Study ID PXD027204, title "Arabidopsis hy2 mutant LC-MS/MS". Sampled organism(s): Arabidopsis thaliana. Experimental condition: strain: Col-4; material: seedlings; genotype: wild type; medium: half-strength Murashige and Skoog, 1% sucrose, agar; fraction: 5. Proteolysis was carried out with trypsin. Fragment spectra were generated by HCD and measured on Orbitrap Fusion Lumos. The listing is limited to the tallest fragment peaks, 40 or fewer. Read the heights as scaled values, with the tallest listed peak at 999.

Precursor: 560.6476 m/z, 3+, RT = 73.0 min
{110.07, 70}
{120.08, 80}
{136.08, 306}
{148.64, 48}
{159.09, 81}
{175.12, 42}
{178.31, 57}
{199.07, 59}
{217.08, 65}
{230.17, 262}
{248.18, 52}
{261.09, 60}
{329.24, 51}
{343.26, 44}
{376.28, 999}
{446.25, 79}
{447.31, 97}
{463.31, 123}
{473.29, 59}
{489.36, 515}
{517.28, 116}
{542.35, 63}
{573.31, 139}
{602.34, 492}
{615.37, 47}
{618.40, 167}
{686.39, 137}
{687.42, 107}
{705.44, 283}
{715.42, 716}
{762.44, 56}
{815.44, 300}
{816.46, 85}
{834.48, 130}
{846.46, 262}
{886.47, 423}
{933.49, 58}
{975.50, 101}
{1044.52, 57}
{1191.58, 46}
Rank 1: [TMT6plex]-VGSELMESEIK[TMT6plex]
Assignment confidence: secure
Elemental formula: C67[13C]8H128N14[15N]2O24S; Precursor error: -0.4 ppm; Explained intensity: 64%; Bonds covered: 9 of 10; Residues the ladder does not order: G2-S3
Assigned peaks: [(376.28, "y1"), (489.36, "y2"), (618.40, "y3"), (705.44, "y4"), (834.48, "y5"), (329.24, "b1"), (473.29, "b3"), (602.34, "b4"), (715.42, "b5"), (846.46, "b6"), (975.50, "b7"), (1191.58, "b9"), (687.42, "y4-H2O"), (1044.52, "b8-H2O"), (199.07, "internal SE-H2O"), (217.08, "internal SE"), (261.09, "internal ME"), (230.17, "whole tag")]